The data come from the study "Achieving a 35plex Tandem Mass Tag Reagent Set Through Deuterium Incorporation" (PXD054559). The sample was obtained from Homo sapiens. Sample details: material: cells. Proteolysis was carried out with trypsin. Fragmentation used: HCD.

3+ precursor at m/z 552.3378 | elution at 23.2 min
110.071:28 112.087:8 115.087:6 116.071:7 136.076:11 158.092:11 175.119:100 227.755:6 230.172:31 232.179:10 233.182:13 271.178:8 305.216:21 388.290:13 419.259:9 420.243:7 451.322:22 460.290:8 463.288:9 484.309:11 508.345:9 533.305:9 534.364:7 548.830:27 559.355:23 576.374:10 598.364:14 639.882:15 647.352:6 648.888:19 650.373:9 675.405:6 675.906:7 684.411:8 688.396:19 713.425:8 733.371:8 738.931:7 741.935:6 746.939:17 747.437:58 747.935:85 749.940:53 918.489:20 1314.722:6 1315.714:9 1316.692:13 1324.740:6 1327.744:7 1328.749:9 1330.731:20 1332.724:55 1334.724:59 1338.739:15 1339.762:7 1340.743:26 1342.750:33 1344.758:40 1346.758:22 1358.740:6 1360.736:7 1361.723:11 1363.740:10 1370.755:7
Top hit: (+304.21)-K(+304.21)TEEVTALR
Confidence: 99%
Matched intensity: 28%
Source protein: Kinesin-like protein KIF21A (KIF21A, Q7Z4S6)
Protein positions: 826-834
Peak assignments:
- immonium R-NH3, 112.087
- y1-NH3, 158.092
- y1, 175.119
- y2-NH3, 271.178
- whole tag, 305.216
- y4, 460.290
- b3++, 484.309
- b4++, 548.830
- y5, 559.355
- b5++, 598.364
- b6-H2O++, 639.882
- b6++, 648.888
- b7-H2O++, 675.405
- b7-H2O++ iso1, 675.906
- b7++, 684.411
- y6, 688.396
- y8, 918.489